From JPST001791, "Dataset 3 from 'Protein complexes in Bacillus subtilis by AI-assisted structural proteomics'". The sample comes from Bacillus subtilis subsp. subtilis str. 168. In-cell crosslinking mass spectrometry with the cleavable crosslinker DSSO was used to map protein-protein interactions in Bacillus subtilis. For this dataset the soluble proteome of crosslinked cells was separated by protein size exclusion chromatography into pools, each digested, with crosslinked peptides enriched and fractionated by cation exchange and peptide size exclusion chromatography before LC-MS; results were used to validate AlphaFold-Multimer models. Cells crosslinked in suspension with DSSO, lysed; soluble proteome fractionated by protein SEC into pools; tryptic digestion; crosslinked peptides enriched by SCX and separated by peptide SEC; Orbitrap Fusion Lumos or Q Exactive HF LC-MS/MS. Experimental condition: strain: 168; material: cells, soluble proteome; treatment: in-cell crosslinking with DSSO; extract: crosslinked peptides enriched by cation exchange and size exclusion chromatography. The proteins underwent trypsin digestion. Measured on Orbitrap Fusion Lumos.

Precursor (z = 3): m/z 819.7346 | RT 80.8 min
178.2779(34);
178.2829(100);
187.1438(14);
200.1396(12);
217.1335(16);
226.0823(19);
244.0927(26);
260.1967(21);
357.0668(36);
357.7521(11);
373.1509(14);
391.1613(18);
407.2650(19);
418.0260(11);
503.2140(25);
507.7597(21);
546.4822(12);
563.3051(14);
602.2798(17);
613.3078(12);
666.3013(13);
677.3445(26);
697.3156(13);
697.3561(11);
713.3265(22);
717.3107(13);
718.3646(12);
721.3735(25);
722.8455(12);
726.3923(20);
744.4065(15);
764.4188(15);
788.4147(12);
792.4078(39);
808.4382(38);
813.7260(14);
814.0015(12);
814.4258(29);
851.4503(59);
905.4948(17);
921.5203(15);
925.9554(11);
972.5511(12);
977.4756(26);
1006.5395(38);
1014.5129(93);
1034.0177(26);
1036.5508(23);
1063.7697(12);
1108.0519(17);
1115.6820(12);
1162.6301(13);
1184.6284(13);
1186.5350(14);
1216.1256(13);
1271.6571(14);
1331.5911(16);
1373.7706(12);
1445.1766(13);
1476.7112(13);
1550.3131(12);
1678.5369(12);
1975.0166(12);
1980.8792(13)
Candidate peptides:
- ENFIFDKYESGIYSDELFLK | 99%
Monoisotopic mass: 2456.1788 Da
Backbone bonds with an ion: 10 of 19
Protein match: Resolvase homolog YokA (yokA, O32006)
Position in protein: 424-443
Taxon: Bacillus subtilis
Residues the ladder does not order: E1-N2, F5-E9, G11-I12, D15-L17, L19-K20
Fragment matches:
226.0823: b2-H2O
244.0927: b2
260.1967: y2
373.1509: b3-H2O
391.1613: b3
407.2650: y3
507.7597: y8(2+)
764.4188: y6
813.7260: precursor-H2O(3+)
851.4503: y7
977.4756: y16(2+)
1014.5129: y8
1034.0177: y17(2+)
1184.6284: y10
1186.5350: b9
1271.6571: y11